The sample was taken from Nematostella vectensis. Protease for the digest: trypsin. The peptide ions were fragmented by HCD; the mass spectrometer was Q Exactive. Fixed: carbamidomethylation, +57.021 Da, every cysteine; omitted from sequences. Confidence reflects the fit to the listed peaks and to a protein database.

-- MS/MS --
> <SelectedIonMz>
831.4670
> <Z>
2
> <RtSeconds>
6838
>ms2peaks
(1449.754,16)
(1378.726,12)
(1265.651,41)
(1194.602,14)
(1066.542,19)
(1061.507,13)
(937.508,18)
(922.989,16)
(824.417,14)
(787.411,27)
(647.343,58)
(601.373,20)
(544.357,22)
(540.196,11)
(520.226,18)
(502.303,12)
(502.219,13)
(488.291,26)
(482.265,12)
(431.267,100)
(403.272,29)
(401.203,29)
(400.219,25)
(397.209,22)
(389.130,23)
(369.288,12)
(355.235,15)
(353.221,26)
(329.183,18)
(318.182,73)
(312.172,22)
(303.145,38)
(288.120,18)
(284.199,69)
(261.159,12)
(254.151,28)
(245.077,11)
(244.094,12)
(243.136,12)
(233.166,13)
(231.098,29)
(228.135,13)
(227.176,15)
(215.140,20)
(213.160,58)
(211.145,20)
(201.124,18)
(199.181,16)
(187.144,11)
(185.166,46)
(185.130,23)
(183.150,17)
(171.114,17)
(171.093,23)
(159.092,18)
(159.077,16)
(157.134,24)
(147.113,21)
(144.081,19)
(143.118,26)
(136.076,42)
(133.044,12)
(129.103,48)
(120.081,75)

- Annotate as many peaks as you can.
  b3: 284.199
b2: 213.160
y1-H2O: 129.103
a2: 185.166
Y immonium: 136.076
y11: 1265.651
y3: 397.209
y1: 147.113
y9: 1066.542
y8: 937.508
y13: 1449.754
VAIA internal: 355.235
y10: 1194.602
y7: 824.417
y12: 1378.726

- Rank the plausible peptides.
  IVAIAQELNALEYSK
Chance of being right: 99%

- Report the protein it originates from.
  Alpha actinin (NEMVEDRAFT_v1g206855, A7S4X0), residues 450 to 464 (shared; other genes: 1).

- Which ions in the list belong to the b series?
  b2 and b3.

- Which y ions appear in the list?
  y1, y3, y7, y8, y9, y10, y11, y12 and y13.